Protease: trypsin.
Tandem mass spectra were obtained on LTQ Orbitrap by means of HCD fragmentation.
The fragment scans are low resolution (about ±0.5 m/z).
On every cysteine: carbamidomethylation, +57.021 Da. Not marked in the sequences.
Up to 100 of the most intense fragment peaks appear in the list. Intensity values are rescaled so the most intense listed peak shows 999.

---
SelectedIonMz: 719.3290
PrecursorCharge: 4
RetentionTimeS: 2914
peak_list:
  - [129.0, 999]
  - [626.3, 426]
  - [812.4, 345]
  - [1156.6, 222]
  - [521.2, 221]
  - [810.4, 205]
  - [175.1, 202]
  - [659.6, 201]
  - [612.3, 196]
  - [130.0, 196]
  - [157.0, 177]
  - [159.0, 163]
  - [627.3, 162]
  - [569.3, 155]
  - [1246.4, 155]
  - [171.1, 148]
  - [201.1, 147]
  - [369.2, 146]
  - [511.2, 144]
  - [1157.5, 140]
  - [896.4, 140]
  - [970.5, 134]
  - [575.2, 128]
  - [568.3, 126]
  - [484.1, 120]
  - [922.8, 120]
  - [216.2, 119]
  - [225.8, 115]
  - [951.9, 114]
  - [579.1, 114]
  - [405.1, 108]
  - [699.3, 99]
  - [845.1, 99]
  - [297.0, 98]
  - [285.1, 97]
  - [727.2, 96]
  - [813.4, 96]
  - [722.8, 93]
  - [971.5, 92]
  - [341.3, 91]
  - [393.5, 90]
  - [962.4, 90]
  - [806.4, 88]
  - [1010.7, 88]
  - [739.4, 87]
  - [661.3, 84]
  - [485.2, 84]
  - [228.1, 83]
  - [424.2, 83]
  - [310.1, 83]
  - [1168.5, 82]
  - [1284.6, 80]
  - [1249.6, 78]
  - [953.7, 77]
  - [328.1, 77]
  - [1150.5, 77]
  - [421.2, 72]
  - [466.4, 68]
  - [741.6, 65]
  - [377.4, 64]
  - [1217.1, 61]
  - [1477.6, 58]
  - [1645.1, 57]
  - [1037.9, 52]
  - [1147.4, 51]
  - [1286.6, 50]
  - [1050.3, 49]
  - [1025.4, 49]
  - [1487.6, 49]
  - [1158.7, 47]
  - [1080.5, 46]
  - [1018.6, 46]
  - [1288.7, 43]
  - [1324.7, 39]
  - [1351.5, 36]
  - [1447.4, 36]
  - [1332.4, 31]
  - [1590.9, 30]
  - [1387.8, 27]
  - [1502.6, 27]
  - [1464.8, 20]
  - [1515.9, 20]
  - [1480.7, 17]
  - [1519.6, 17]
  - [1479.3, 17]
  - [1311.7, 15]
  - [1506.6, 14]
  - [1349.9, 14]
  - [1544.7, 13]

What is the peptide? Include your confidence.
ESKPPDSSKDECMVKWCAIGHQER - 99%

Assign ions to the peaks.
159.0 = imm. W, 175.1 = y1, 285.1 = y4^2+, 424.2 = b4-18, 569.3 = y4, 626.3 = y5, 627.3 = y5 isotope, 739.4 = y6, 810.4 = y7 or b8-18, 970.5 = y8, 971.5 = y8 isotope, 1156.6 = y9, 1157.5 = y9 isotope, 1168.5 = y19^2+, 1217.1 = y20^2+, 1284.6 = y10